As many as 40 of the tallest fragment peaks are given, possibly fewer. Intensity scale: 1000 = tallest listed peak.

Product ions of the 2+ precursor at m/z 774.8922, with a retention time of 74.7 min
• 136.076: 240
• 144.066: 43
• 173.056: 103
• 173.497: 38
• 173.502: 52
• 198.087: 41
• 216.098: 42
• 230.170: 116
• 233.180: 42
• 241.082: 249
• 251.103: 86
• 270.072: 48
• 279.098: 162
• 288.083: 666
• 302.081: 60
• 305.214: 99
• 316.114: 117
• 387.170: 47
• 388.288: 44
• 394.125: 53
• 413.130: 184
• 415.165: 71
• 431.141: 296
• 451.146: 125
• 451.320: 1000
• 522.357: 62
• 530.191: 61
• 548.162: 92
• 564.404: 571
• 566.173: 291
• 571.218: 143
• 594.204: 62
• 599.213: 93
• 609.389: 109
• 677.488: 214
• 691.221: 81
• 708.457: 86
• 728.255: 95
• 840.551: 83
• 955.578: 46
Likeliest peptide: [Acetyl]-TDGDYDYLIK[TMTpro], 99%
Mods: acetylation on the N-terminus and a TMTpro tag on K10
Theoretical neutral mass: 1547.7680 Da
Backbone bonds with an ion: 8 of 9
Observed mass: 1547.770 Da
Stretches of unproven order: D2-G3
Peaks accounted for:
m/z 136.076: imm(Y)
m/z 144.066: b1+
m/z 173.056: internal-DG
m/z 241.082: b2-H2O+
m/z 251.103: internal-DY-CO
m/z 279.098: internal-DY
m/z 288.083: internal-DGD
m/z 305.214: whole tag
m/z 316.114: b3+
m/z 394.125: internal-DYD
m/z 413.130: b4-H2O+
m/z 431.141: b4+
m/z 451.146: internal-DGDY
m/z 451.320: y1+
m/z 564.404: y2+
m/z 594.204: b5+
m/z 677.488: y3+
m/z 691.221: b6-H2O+
m/z 840.551: y4+
m/z 955.578: y5+

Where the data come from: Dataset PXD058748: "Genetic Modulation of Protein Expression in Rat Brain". The analysed material came from Rattus norvegicus. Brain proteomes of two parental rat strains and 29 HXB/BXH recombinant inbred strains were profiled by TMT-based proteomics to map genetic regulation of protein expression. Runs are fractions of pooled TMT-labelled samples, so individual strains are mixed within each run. The proteins underwent trypsin digestion. The mass spectrometer used was Orbitrap Fusion, with HCD as the fragmentation method.